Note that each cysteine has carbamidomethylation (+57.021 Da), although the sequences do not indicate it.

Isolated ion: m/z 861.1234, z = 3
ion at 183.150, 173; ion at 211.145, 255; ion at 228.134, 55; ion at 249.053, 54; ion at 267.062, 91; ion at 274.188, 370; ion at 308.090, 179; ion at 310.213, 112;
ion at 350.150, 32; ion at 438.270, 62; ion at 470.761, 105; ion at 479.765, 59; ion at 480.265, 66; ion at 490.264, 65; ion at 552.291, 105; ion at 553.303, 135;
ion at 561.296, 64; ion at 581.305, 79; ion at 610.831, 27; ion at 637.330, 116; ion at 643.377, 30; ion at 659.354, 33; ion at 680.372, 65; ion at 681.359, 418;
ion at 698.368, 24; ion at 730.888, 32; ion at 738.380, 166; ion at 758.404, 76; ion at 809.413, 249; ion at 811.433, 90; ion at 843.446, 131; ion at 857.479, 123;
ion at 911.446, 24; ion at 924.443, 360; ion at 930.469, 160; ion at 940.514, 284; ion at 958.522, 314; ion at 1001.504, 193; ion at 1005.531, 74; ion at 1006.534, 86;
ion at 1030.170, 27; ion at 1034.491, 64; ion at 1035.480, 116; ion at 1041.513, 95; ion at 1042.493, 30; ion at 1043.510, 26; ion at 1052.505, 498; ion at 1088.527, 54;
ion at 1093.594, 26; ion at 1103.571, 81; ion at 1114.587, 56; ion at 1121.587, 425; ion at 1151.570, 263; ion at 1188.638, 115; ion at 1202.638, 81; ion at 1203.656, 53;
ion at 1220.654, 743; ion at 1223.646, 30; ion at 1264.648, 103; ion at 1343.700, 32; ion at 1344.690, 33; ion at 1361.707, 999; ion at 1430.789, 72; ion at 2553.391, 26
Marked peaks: 274.188 y2+; 490.264 y4+; 637.330 y5+; 738.380 y6+; 809.413 y7+; 924.443 y8+; 1052.505 y9+; 1151.570 y10+; 1264.648 y11+; 1361.707 y12+; 681.359 y12++; 730.888 y13++; 643.377 b7+; 758.404 b8+; 857.479 b9+; 958.522 b10+; 479.765 b10++; 1121.587 b11+; 561.296 b11++; 1220.654 b12+; 610.831 b12++; 659.354 b13++; 1430.789 b14+; 1034.491 y9-H2O+; 1035.480 y9-NH3+; 1343.700 y12-H2O+; 1344.690 y12-NH3+; 940.514 b10-H2O+; 470.761 b10-H2O++; 1103.571 b11-H2O+; 552.291 b11-H2O++; 1202.638 b12-H2O+; 1093.594 a11+; 183.150 int(PL-CO); 211.145 int(PL); 228.134 int(VQ); 310.213 int(VPL); 438.270 int(PLVQ); 553.303 int(PLVQD); 480.265 b10++ 13C
Leading candidate: KAGLSSVDVTYVPLVQDATFTDVR (99%)
Formula: C115H185N29O38 | Bond coverage: 15 of 23 | Species: Ixodes scapularis | Neutral mass: 2580.348 Da | Stretches of unproven order: K1-V7, T21-D22, V23-R24

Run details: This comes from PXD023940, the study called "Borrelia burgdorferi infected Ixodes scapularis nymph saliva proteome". Sample conditions: organism: Ixodes scapularis; material: saliva. The peptides come from proteins digested with trypsin. MS used: Q Exactive.